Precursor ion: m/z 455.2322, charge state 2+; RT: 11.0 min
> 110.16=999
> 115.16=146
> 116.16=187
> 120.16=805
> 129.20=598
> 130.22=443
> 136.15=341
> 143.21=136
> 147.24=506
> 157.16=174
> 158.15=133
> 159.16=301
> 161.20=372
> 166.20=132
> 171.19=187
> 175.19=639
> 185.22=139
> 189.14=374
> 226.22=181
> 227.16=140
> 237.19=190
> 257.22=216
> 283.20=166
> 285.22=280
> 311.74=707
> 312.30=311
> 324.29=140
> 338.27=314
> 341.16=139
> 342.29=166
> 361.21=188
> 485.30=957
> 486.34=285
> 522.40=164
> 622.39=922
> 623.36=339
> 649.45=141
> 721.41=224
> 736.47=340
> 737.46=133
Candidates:
  TSVHFYR (99%)
Theoretical neutral mass: 908.4505 Da
Precursor mass error: -0.7 ppm
Share of listed intensity explained: 59%
Backbone bonds with an ion: 5 of 6
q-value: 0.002
Organism: Apis mellifera
Observed mass: 908.450 Da
Residues the ladder does not order: T1-S2
Fragment assignments:
175.19,y1
338.27,y2
485.30,y3
622.39,y4
311.74,y4++
721.41,y5
361.21,y5++
189.14,b2
157.16,y1-H2O
171.19,b2-H2O
161.20,a2
110.16,imm H
120.16,imm F
136.15,imm Y
486.34,y3 M+1
623.36,y4 M+1

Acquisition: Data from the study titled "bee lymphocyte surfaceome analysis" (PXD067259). In terms of species, the sample is from Apis mellifera. Experimental condition: material: hemocytes; extract: cell-surface tryptic shaving peptides. Digestion of the proteins employed trypsin. These are HCD spectra acquired on Orbitrap Exploris 240. The fragment scans are low resolution (about ±0.5 m/z).